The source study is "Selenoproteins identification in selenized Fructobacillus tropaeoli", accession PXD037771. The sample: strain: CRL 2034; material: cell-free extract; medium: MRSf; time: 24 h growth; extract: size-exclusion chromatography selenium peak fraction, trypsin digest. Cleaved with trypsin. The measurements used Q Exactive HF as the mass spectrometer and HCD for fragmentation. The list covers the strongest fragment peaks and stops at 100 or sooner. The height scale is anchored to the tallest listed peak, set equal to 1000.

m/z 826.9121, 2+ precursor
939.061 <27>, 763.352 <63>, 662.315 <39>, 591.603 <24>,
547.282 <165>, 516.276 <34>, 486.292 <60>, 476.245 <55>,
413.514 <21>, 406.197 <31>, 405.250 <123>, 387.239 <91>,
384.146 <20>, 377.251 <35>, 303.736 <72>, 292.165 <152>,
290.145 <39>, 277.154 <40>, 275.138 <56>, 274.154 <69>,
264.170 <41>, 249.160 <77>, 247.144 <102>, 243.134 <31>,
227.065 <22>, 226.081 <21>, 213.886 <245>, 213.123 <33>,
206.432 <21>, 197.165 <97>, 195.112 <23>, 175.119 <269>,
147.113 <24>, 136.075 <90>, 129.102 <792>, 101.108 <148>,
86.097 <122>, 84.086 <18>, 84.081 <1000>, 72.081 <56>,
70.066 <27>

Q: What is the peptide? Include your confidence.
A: {"KYIEENLTDASVDR": 0.99}

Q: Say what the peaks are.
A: imm(K-NH3) at 84.081, y1 at 175.119, y5 at 547.282, b2 at 292.165, a1 at 101.108, b3 at 405.250, imm(L/I) at 86.097, b3-H2O at 387.239, imm(Y) at 136.075, b2-H2O at 274.154, y7 at 763.352, b2-NH3 at 275.138, imm(V) at 72.081, y4 at 476.245, a2 at 264.170, y2 at 290.145, y6 at 662.315, a3 at 377.251, b4-H2O at 516.276, int. YIE at 406.197

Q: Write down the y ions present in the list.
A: y1, y2, y4, y5, y6 and y7.

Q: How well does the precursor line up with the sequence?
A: The expected m/z is 826.9099, making the error +2.6 ppm.